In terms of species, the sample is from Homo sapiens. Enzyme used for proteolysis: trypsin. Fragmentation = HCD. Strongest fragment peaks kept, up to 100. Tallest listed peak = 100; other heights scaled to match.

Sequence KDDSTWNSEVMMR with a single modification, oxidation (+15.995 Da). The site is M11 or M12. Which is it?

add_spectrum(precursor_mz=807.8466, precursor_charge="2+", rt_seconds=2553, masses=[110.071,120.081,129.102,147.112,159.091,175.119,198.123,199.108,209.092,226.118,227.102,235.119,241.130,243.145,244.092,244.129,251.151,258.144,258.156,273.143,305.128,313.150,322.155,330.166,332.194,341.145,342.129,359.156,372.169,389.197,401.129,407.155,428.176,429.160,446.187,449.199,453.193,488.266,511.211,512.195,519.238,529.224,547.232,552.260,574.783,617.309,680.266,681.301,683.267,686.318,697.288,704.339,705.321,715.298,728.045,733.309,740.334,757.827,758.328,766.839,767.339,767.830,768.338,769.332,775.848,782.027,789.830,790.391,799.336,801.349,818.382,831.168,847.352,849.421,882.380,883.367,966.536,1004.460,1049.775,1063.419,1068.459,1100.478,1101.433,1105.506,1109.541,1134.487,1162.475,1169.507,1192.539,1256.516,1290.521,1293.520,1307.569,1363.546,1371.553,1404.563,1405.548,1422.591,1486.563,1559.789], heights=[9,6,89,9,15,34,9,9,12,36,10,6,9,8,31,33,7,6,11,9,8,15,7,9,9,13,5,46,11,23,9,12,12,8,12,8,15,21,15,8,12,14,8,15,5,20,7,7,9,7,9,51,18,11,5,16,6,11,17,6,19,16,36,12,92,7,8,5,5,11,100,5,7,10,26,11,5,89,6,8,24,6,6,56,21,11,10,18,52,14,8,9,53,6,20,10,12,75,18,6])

Modification site M12, peptide KDDSTWNSEVMM[+15.9949]R. y2 at 322.155 and b11 at 1293.520: consistent with M12, not with M11.

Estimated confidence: 0.95
Annotated peaks: 175.119 -> y1; 322.155 -> y2; 453.193 -> y3; 552.260 -> y4; 681.301 -> y5; 768.338 -> y6; 882.380 -> y7; 1068.459 -> y8; 1169.507 -> y9; 1256.516 -> y10; 1371.553 -> y11; 244.129 -> b2; 359.156 -> b3; 446.187 -> b4; 547.232 -> b5; 733.309 -> b6; 847.352 -> b7; 1063.419 -> b9; 1293.520 -> b11; 258.156 -> y2-CH4SO; 305.128 -> y2-NH3; 389.197 -> y3-CH4SO; 488.266 -> y4-CH4SO; 617.309 -> y5-CH4SO; 704.339 -> y6-CH4SO; 818.382 -> y7-CH4SO; 1004.460 -> y8-CH4SO; 1105.506 -> y9-CH4SO; 1192.539 -> y10-CH4SO; 1307.569 -> y11-CH4SO; 226.118 -> b2-H2O; 227.102 -> b2-NH3; 341.145 -> b3-H2O; 342.129 -> b3-NH3; 428.176 -> b4-H2O; 429.160 -> b4-NH3; 529.224 -> b5-H2O; 715.298 -> b6-H2O; 1422.591 -> b12-H2O; 519.238 -> a5; 705.321 -> a6; 775.848 -> precursor-CH4SO++; 799.336 -> precursor-NH3++; 159.091 -> imm. W